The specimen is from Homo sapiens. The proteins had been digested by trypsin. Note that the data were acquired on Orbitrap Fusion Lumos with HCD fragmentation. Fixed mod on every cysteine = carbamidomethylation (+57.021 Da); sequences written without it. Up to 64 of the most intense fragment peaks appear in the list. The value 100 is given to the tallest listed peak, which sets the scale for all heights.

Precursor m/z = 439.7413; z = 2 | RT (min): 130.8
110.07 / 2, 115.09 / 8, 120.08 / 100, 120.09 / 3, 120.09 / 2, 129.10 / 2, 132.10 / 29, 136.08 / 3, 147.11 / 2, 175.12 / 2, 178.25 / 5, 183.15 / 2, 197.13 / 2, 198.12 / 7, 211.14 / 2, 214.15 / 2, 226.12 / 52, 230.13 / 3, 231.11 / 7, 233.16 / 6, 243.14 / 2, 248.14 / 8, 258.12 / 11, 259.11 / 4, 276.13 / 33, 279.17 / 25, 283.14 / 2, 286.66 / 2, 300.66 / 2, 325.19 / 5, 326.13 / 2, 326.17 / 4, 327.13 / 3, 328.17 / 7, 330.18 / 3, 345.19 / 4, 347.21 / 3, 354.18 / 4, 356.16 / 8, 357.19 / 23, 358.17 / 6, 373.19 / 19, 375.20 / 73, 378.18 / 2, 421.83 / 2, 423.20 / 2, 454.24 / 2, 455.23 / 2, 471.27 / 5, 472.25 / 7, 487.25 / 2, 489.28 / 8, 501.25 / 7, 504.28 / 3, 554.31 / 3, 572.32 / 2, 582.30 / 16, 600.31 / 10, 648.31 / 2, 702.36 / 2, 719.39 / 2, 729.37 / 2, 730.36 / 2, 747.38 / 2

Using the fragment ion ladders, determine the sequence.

The neutral mass is 877.468 Da for the 2+ precursor at m/z 439.7413.

With water plus a proton (19.018) as the starting point, the y ladder from the C-terminus reads:
y1 132.10: +113.08 = L/I
y2 279.17: +147.07 = F
y4 504.28: +225.11 = perhaps P + Q (order unknown)
What is left from the last y ion to MH+: 374.20 = an unread stretch

b ions, from the N-terminus, starting at a proton (1.007):
b2 276.13: +275.12 = perhaps F + Q, or K + M(+15.99) (order unknown)
b3 375.20: +99.07 = V
b4 472.25: +97.05 = P
b5 600.31: +128.06 = Q
b6 747.38: +147.07 = F
Mass difference, last b ion to MH+ minus H2O: 113.08 = L/I

Sequence with mass gaps: {275.12}VPQFL. L is written for L/I.

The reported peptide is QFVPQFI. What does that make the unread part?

QF accounts for the 275.12 gap (calc. 275.127).
The peptide's calculated mass is 877.470 Da.

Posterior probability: 98%
Assignments:
| m/z | ion |
|---|---|
| 120.08 | imm(F) |
| 132.10 | y1 |
| 197.13 | int VP |
| 198.12 | int PQ-CO |
| 226.12 | int PQ |
| 248.14 | a2 |
| 258.12 | b2-H2O |
| 259.11 | b2-NH3 |
| 276.13 | b2 |
| 279.17 | y2 |
| 325.19 | int VPQ |
| 347.21 | a3 |
| 357.19 | b3-H2O |
| 358.17 | b3-NH3 |
| 373.19 | int PQF |
| 375.20 | b3 |
| 454.24 | b4-H2O |
| 455.23 | b4-NH3 |
| 472.25 | b4 |
| 487.25 | y4-NH3 |
| 504.28 | y4 |
| 572.32 | a5 |
| 582.30 | b5-H2O |
| 600.31 | b5 |
| 719.39 | a6 |
| 729.37 | b6-H2O |
| 730.36 | b6-NH3 |
| 747.38 | b6 |